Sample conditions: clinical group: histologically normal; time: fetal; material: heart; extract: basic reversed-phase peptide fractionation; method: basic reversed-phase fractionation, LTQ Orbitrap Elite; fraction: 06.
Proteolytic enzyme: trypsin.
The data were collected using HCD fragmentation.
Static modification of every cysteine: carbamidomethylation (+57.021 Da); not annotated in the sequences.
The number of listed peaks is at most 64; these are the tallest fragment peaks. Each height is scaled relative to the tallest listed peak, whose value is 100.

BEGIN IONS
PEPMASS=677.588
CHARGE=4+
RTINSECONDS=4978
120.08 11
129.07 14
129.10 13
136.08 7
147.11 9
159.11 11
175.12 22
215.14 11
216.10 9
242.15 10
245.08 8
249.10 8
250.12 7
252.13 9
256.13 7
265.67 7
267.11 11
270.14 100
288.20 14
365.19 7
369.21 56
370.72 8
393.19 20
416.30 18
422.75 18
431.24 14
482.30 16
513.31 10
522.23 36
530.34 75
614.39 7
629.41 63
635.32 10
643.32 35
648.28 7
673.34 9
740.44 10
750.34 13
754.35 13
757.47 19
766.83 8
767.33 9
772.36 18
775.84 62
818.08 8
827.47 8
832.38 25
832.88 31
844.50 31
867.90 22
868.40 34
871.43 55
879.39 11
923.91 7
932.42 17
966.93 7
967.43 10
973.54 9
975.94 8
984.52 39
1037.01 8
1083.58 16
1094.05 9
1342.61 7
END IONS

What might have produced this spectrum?
- (ac)-AQHELEEAEERADIAESQVNKLR: confident, 99%

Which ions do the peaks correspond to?
175.12 y1, 216.10 internal SQ, 249.10 internal HE-H2O, 265.67 y4²⁺, 267.11 internal HE, 288.20 y2, 370.72 y6-NH3²⁺, 416.30 y3, 422.75 y7²⁺, 513.31 y4-NH3, 530.34 y4, 629.41 y5, 673.34 parent-NH3⁴⁺, 740.44 y6-NH3, 750.34 b6, 757.47 y6, 766.83 b13-H2O²⁺, 767.33 b13-NH3²⁺, 775.84 b13²⁺, 827.47 y7-NH3, 832.38 b14²⁺, 832.88 b14²⁺ iso1, 844.50 y7, 867.90 b15²⁺, 868.40 b15²⁺ iso1, 879.39 b7, 923.91 b16-NH3²⁺, 932.42 b16²⁺, 966.93 b17-H2O²⁺, 967.43 b17-NH3²⁺, 973.54 y8, 975.94 b17²⁺

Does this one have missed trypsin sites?
2; cleavage was missed after R11 and K21.

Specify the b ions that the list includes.
b6, b7, b13, b14, b15, b16 and b17.